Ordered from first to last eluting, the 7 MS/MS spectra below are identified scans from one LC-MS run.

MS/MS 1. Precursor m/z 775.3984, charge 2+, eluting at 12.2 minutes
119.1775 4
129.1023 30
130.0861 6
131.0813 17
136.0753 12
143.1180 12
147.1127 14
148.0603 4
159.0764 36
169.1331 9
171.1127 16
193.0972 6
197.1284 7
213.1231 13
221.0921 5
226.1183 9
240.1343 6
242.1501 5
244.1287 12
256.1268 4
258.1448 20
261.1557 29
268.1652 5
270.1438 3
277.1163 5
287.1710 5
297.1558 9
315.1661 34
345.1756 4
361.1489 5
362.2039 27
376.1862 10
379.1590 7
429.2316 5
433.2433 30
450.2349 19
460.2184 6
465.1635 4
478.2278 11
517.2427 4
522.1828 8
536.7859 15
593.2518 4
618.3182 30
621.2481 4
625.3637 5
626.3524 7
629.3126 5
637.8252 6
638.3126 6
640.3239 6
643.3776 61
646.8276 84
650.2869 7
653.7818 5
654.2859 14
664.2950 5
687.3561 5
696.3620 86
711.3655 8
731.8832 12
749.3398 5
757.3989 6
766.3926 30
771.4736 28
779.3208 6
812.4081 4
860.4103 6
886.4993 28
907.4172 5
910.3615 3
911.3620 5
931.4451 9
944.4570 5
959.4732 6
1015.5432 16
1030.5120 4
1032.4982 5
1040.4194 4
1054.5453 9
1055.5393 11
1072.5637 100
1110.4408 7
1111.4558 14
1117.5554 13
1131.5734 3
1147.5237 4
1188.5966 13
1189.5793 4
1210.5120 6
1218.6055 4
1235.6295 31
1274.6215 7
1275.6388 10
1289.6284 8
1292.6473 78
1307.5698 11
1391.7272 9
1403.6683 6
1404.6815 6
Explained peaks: {"y1+ +K": 147.1127, "y2+ +N": 261.1557, "y3+ +T": 362.2039, "y4+ +A": 433.2433, "y6+ +PI": 643.3776, "y7+ +K": 771.4736, "y8+ +D": 886.4993, "y9+ +E": 1015.5432, "y10+ +G": 1072.5637, "y10++": 536.7859, "y11+ +Y": 1235.6295, "y11++": 618.3182, "y12+ +G": 1292.6473, "y12++": 646.8276, "y13+ +V": 1391.7272, "y13++": 696.3620, "y14++ +A": 731.8832, "b2+ +SA": 159.0764, "b3+ +V": 258.1448, "b4+ +G": 315.1661, "b5+ +Y": 478.2278, "b7+ +GE": 664.2950, "b8+ +D": 779.3208, "b9+ +K": 907.4172, "b11+ +PI": 1117.5554, "b12+ +A": 1188.5966, "b13+ +T": 1289.6284, "b14+ +N": 1403.6683, "y1-H2O+": 129.1023, "y1-NH3+": 130.0861, "y2-NH3+": 244.1287, "y3-NH3+": 345.1756, "y6-H2O+": 625.3637, "y6-NH3+": 626.3524, "y10-H2O+": 1054.5453, "y10-NH3+": 1055.5393, "y11-NH3+": 1218.6055, "y12-H2O++": 637.8252, "y12-NH3++": 638.3126, "y13-H2O++": 687.3561, "b3-H2O+": 240.1343, "b4-H2O+": 297.1558, "b5-H2O+": 460.2184, "b6-H2O+": 517.2427, "a2+": 131.0813, "a4+": 287.1710, "a5+": 450.2349, "parent-H2O++": 766.3926, "AV-CO internal": 143.1180, "AV internal": 171.1127, "GY-CO internal": 193.0972, "GY internal": 221.0921, "YGED internal": 465.1635, "immonium Y": 136.0753, "b14+ M+1": 1404.6815}
Call: SAVGYGEDKPIATNK - 99%
Elemental formula: C67H108N18O24 | Precursor error: +2.5 ppm

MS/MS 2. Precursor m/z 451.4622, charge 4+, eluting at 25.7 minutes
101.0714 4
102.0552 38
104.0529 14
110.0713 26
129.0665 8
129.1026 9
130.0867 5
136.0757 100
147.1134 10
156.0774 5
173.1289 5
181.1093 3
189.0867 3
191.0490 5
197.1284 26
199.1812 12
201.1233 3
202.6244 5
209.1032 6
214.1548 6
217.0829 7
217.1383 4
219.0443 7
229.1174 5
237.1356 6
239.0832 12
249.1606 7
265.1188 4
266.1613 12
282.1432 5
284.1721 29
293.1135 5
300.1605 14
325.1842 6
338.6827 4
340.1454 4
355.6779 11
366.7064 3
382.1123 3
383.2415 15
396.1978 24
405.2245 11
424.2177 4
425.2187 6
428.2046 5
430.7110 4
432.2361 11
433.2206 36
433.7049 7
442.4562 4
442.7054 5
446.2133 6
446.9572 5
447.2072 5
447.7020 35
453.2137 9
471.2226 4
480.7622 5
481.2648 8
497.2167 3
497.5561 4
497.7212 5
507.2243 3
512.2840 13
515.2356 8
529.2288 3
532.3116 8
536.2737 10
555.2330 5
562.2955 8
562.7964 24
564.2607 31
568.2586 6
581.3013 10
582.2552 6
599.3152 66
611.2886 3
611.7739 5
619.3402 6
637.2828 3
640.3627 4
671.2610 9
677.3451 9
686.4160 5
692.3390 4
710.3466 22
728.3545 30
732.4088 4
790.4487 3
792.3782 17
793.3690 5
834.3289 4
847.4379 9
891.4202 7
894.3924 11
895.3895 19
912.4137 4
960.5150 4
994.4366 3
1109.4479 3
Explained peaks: {"y1+ +K": 147.1134, "y2+ +H": 284.1721, "y3+ +V": 383.2415, "y4+ +E": 512.2840, "y5+ +S": 599.3152, "y5++": 300.1605, "y6+ +E": 728.3545, "y7+ +Y": 891.4202, "y7++": 446.2133, "y8+ +C": 994.4366, "y8++": 497.7212, "y9+ +D": 1109.4479, "y9++": 555.2330, "y10++ +L": 611.7739, "y12+++ +HM": 497.5561, "b8+": 912.4137, "y1-H2O+": 129.1026, "y1-NH3+": 130.0867, "y2-H2O+": 266.1613, "y5-H2O+": 581.3013, "y6-H2O+": 710.3466, "y6-H2O++": 355.6779, "b4-H2O+": 432.2361, "b4-NH3+": 433.2206, "b5-NH3+": 564.2607, "b5-H2O++": 282.1432, "b6-NH3+": 677.3451, "b6-H2O++": 338.6827, "b7-NH3+": 792.3782, "b7-H2O++": 396.1978, "b8-H2O+": 894.3924, "b8-NH3+": 895.3895, "b8-H2O++": 447.7020, "b9-H2O++": 529.2288, "b11-H2O++": 637.2828, "a1+": 101.0714, "a2+": 214.1548, "parent-H2O++++": 446.9572, "parent-NH3++++": 447.2072, "AH-CO internal": 181.1093, "ES-CO internal": 189.0867, "DC-CO internal": 191.0490, "LD-CO internal": 201.1233, "AH internal": 209.1032, "ES internal": 217.0829, "DC internal": 219.0443, "LD internal": 229.1174, "VH internal": 237.1356, "YE-CO internal": 265.1188, "YE internal": 293.1135, "AHM internal": 340.1454, "HMLD internal": 497.2167, "immonium E": 102.0552, "immonium M": 104.0529, "immonium H": 110.0713, "immonium Y": 136.0757}
Call: QIAHMLDCYESEVHK - 90%

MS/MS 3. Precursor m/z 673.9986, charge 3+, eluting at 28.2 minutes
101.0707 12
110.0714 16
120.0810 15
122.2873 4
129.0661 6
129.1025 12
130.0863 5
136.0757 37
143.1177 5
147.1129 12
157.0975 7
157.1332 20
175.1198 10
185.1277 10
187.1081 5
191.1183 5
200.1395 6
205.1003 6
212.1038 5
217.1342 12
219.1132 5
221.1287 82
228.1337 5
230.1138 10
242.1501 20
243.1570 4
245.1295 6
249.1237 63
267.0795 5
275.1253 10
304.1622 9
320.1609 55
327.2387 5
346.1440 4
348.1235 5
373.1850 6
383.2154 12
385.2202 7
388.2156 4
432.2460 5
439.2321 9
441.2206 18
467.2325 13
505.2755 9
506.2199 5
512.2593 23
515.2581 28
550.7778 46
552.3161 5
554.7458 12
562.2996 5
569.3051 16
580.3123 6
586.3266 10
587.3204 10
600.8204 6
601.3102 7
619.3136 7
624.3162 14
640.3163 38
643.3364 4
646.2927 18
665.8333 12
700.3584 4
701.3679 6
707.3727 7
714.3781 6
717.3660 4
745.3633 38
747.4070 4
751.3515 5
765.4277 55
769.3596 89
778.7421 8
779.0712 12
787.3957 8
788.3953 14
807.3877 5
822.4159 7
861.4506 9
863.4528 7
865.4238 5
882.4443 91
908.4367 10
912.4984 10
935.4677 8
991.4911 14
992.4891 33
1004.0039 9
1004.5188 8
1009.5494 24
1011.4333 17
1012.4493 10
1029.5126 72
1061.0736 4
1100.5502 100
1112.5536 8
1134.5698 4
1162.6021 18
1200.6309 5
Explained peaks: {"y1+ +K": 147.1129, "y4+ +GLD": 432.2460, "y5+ +H": 569.3051, "y7+ +PV": 765.4277, "y7++": 383.2154, "y8+ +F": 912.4984, "y9+ +P": 1009.5494, "y9++": 505.2755, "y10+ +C": 1112.5536, "b2+ +HH": 275.1253, "b3+ +I": 388.2156, "b5+ +EE": 646.2927, "b6+ +V": 745.3633, "b6++": 373.1850, "b7+ +Y": 908.4367, "b8+ +C": 1011.4333, "b8++": 506.2199, "b9++ +P": 554.7458, "y1-H2O+": 129.1025, "y1-NH3+": 130.0863, "y7-H2O+": 747.4070, "a6+": 717.3660, "immonium H": 110.0714, "immonium F": 120.0810, "immonium Y": 136.0757}
Call: HHIEEVYCPFPVHGLDK - 90%

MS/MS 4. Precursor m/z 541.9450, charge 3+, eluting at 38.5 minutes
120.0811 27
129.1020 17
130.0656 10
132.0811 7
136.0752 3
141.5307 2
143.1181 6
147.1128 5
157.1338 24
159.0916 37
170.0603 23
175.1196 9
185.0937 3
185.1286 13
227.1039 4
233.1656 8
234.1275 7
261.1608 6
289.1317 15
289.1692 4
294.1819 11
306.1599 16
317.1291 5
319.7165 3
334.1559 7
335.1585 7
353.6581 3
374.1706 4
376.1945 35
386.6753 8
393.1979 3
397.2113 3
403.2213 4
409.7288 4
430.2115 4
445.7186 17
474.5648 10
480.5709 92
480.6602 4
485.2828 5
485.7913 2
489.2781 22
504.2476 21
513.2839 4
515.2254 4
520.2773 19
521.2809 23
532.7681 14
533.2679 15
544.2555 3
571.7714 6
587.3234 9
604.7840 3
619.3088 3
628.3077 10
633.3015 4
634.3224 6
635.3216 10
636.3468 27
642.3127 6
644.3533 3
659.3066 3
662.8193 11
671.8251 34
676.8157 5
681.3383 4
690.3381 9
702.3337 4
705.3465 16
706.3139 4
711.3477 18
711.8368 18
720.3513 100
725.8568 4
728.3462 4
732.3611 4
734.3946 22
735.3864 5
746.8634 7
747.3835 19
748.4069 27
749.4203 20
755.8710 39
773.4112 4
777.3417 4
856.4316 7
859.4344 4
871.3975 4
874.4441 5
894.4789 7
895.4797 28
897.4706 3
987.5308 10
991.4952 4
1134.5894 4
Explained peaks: {"y1+ +R": 175.1196, "y5+": 587.3234, "y6+ +F": 734.3946, "y9++ +AAD[Cation:Ca]": 515.2254, "y10++ +L": 571.7714, "y11++ +L": 628.3077, "y12++ +S": 671.8251, "y13++ +P": 720.3513, "y13+++": 480.5709, "y14++ +A": 755.8710, "y14+++": 504.2476, "b2+ +IA": 185.1286, "y11-H2O++": 619.3088, "y12-H2O++": 662.8193, "y13-H2O++": 711.3477, "y13-NH3++": 711.8368, "y14-H2O++": 746.8634, "a2+": 157.1338, "immonium F": 120.0811}
Call: IAPSLLAADFGNLQR, carrying a calcium ion in place of two protons (+37.947 Da) at an undetermined site - 90%

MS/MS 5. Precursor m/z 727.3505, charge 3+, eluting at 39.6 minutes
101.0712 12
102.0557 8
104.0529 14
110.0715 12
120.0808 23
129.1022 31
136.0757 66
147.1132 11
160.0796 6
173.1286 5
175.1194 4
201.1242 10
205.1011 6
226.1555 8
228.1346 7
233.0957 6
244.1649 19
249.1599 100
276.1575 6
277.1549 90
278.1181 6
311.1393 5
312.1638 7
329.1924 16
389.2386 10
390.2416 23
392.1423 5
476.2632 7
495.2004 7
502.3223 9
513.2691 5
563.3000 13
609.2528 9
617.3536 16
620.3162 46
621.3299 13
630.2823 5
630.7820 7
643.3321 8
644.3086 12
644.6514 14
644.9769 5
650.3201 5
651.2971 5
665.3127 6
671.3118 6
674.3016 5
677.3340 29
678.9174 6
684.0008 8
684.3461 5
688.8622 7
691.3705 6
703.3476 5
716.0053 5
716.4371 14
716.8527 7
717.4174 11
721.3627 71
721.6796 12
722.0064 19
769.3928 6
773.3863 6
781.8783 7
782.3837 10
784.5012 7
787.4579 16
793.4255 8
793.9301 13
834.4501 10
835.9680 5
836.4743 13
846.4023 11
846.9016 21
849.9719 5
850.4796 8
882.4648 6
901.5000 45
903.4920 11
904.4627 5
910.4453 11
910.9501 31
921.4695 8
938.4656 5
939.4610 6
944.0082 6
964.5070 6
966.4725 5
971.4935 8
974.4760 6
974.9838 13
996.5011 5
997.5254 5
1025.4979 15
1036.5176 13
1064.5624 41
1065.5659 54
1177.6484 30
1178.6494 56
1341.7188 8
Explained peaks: {"y1+ +R": 175.1194, "y3+ +PG": 329.1924, "y4+ +F": 476.2632, "y5+ +S": 563.3000, "y6+ +G": 620.3162, "y7+ +T": 721.3627, "y8+ +I": 834.4501, "y9+ +S": 921.4695, "y10+ +D": 1036.5176, "y14++": 781.8783, "y15++ +E": 846.4023, "y16++ +K": 910.4453, "y17++ +Q": 974.4760, "b2+ +MT": 233.0957, "b10++": 630.2823, "y3-NH3+": 312.1638, "y7-H2O+": 703.3476, "y9-NH3+": 904.4627, "a2+": 205.1011, "parent-NH3+++": 721.6796, "immonium Q": 101.0712, "immonium E": 102.0557, "immonium M": 104.0529, "immonium F": 120.0808, "immonium Y": 136.0757, "b10++ M+1": 630.7820, "y14++ M+1": 782.3837, "y15++ M+1": 846.9016, "y17++ M+1": 974.9838}
Call: MTQKEYDLLDSITGSFPGR with a sodium ion in place of a proton (+21.982 Da) (unlocalised) - 90%

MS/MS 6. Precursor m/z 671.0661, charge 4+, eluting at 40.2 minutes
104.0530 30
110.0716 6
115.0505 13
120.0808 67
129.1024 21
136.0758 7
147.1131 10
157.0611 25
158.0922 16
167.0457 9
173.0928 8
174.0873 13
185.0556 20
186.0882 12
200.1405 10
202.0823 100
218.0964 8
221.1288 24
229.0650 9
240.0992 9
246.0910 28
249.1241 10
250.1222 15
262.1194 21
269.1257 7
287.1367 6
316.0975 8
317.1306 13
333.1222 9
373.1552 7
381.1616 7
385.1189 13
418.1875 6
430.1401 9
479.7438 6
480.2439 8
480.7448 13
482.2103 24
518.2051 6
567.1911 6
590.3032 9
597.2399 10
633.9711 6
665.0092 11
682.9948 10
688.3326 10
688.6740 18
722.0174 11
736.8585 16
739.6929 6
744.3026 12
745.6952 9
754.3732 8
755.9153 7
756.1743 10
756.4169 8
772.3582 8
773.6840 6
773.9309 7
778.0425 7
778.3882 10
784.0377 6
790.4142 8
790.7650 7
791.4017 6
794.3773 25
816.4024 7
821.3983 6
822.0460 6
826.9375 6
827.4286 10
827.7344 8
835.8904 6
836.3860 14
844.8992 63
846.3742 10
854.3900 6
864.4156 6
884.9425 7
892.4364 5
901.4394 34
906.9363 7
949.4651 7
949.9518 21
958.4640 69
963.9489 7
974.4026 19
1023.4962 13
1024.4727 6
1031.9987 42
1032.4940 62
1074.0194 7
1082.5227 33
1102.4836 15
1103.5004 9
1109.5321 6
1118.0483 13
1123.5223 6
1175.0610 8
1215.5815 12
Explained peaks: {"y1+ +K": 147.1131, "y2+ +C": 250.1222, "y3+ +M": 381.1616, "y4+ +T": 482.2103, "y5+ +D": 597.2399, "y6+ +F": 744.3026, "y8+ +ET": 974.4026, "y9+ +K": 1102.4836, "y10+ +L": 1215.5815, "y12++ +EK": 736.8585, "y13++ +D": 794.3773, "y14++ +T": 844.8992, "y15++ +L": 901.4394, "y16++ +N": 958.4640, "y17++ +F": 1031.9987, "y17+++": 688.3326, "y18++ +T": 1082.5227, "y18+++": 722.0174, "y19++ +A": 1118.0483, "y19+++": 745.6952, "y20++ +N": 1175.0610, "b2+ +SN": 202.0823, "b3+ +M": 333.1222, "b5+ +NA": 518.2051, "y1-H2O+": 129.1024, "y14-H2O++": 835.8904, "y14-NH3++": 836.3860, "y15-H2O++": 892.4364, "y16-H2O++": 949.4651, "y16-NH3++": 949.9518, "y17-NH3++": 1023.4962, "y18-NH3++": 1074.0194, "y19-NH3++": 1109.5321, "b2-NH3+": 185.0556, "b3-NH3+": 316.0975, "b4-NH3+": 430.1401, "a2+": 174.0873, "NA-CO internal": 158.0922, "AT internal": 173.0928, "NA internal": 186.0882, "NM-CO internal": 218.0964, "TF-CO internal": 221.1288, "NM internal": 246.0910, "TF internal": 249.1241, "FN internal": 262.1194, "NAT-H2O internal": 269.1257, "NAT internal": 287.1367, "MNA internal": 317.1306, "immonium M": 104.0530, "immonium F": 120.0808, "y17++ M+1": 1032.4940}
Call: SNMNATFNLTDEKLKETFDTMCK - 90%

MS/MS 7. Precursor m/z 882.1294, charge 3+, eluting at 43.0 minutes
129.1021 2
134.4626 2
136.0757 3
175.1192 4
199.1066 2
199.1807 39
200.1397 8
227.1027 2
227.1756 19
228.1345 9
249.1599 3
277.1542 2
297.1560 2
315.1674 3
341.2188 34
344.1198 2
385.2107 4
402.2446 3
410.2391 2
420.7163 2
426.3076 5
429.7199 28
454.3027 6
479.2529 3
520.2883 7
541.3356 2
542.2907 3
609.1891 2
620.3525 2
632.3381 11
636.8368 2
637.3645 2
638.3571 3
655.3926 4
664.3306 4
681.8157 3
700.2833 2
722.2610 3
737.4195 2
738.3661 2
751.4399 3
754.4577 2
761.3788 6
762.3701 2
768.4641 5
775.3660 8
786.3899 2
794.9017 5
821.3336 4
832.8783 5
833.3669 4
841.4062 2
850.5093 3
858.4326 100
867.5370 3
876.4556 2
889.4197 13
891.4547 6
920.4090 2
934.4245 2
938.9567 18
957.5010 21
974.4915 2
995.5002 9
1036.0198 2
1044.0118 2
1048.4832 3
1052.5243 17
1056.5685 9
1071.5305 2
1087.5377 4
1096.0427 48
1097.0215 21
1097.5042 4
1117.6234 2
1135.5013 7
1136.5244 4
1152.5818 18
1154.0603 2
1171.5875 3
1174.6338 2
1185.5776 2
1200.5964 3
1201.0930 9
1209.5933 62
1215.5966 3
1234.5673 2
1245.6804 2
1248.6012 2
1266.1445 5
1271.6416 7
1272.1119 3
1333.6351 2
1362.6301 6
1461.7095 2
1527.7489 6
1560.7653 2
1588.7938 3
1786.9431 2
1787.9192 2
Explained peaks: {"y1+ +R": 175.1192, "y3+ +NL": 402.2446, "y5+ +TE": 632.3381, "y6+ +E": 761.3788, "y7+ +P": 858.4326, "y7++": 429.7199, "y8+ +V": 957.5010, "y8++": 479.2529, "y9+ +V": 1056.5685, "y10+ +D": 1171.5875, "y15+": 1527.7489, "y16++ +D[Cation:Na]": 832.8783, "y17++ +I": 889.4197, "y18++ +V": 938.9567, "y19++ +L": 995.5002, "y20++ +N": 1052.5243, "y21++ +S": 1096.0427, "y22++ +L": 1152.5818, "y23++ +N": 1209.5933, "y24++ +I": 1266.1445, "b2+ +II": 227.1756, "b3+ +N": 341.2188, "b4+ +L": 454.3027, "b5+ +S": 541.3356, "b7+ +NL": 768.4641, "b8+ +V": 867.5370, "b10+ +ID[Cation:Na]": 1117.6234, "b11+ +G": 1174.6338, "b12+ +A": 1245.6804, "b16+": 1588.7938, "b18+ +VV": 1786.9431, "y7-NH3+": 841.4062, "y7-H2O++": 420.7163, "y20-NH3++": 1044.0118, "y23-H2O++": 1200.5964, "y23-NH3++": 1201.0930, "b6-H2O+": 637.3645, "b6-NH3+": 638.3571, "b7-NH3+": 751.4399, "b8-NH3+": 850.5093, "a2+": 199.1807, "a4+": 426.3076, "parent-NH3+++": 876.4556, "PE-CO internal": 199.1066, "IN-CO internal": 200.1397, "PE internal": 227.1027, "IN internal": 228.1345, "NLS-H2O internal": 297.1560, "NLS internal": 315.1674, "GGND internal": 344.1198}
Call: IINLSNLVIDGAGGNDVVPETENLR + a sodium ion in place of a proton (+21.982 Da) (site open) - 90%

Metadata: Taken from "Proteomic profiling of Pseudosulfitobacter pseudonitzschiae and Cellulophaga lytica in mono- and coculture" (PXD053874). The study's record names Cellulophaga lytica and Pseudosulfitobacter pseudonitzschiae. The sample: material: cells from agar colonies; medium: RMAR agar (1.2% agar). Digestion: trypsin. The instrument in this experiment was Orbitrap Exploris 480; ions were fragmented by HCD.